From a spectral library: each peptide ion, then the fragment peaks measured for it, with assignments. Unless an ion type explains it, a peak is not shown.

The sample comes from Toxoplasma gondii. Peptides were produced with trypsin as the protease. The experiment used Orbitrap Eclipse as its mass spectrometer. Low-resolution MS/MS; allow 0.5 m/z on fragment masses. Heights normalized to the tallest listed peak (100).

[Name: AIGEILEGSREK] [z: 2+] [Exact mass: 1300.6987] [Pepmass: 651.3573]
m/e | norm. int. | Ion
--- | --- | ---
129.1 | 35 | y1-H2O
147.2 | 21 | y1
157.1 | 72 | a2
185.2 | 50 | b2
242.2 | 32 | b3
343.2 | 27 | a4
371.2 | 42 | b4
372.2 | 13 | b4 13C
456.3 | 15 | a5
466.3 | 21 | b5-H2O or y8²⁺
484.4 | 20 | b5
519.3 | 15 | y4
559.5 | 87 | y10²⁺
576.3 | 48 | y5
577.5 | 20 | y5 13C
616.2 | 39 | y11²⁺
642.5 | 55 | precursor-H2O²⁺
705.5 | 81 | y6
706.5 | 23 | y6 13C
818.5 | 100 | y7
819.5 | 42 | y7 13C
931.7 | 57 | y8
932.5 | 31 | y8 13C
1117.8 | 63 | y10
1118.7 | 41 | y10 13C
END
Estimated confidence: 0.99

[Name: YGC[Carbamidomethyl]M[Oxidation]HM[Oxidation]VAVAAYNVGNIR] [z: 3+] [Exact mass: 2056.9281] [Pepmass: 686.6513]
m/e | norm. int. | Ion
--- | --- | ---
136.1 | 92 | imm(Y)
175.2 | 29 | y1
406.7 | 18 | b6²⁺
456.4 | 57 | b7²⁺
459.4 | 100 | y4
491.9 | 91 | b8²⁺
541.4 | 53 | b9²⁺
558.4 | 41 | y5
577.1 | 42 | b10²⁺
612.5 | 13 | b11²⁺
672.5 | 93 | y6
673.4 | 44 | y6 13C
812.4 | 14 | b6
835.6 | 90 | y7
836.5 | 48 | y7 13C
906.6 | 54 | y8
977.6 | 67 | y9
978.7 | 41 | y9 13C
982.5 | 30 | b8
983.5 | 19 | b8 13C
1076.6 | 24 | y10
1077.7 | 16 | y10 13C
END
Estimated confidence: 0.99

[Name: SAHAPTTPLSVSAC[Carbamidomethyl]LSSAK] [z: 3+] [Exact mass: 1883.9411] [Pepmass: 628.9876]
m/e | norm. int. | Ion
--- | --- | ---
110.1 | 13 | imm(H)
129.2 | 15 | y1-H2O
147.1 | 12 | y1
159.1 | 20 | b2
201.2 | 9 | y2-NH3
367.2 | 37 | b4
382.4 | 17 | b8²⁺
392.3 | 15 | y4
464.3 | 11 | b5
473.4 | 32 | b10-H2O²⁺
482.5 | 9 | b10²⁺
505.4 | 21 | y5
610.5 | 18 | y12²⁺
648.4 | 26 | b7-H2O or y6-NH3
665.4 | 30 | y6
666.4 | 55 | b7
667.4 | 19 | b7 13C
736.4 | 34 | y7
737.3 | 11 | y7 13C
805.5 | 14 | y8-H2O
823.5 | 100 | y8
824.5 | 19 | y8 13C
876.6 | 11 | b9
922.5 | 26 | y9
945.6 | 23 | b10-H2O
963.6 | 13 | b10
1009.6 | 57 | y10
1010.6 | 39 | y10 13C
END
Estimated confidence: 0.99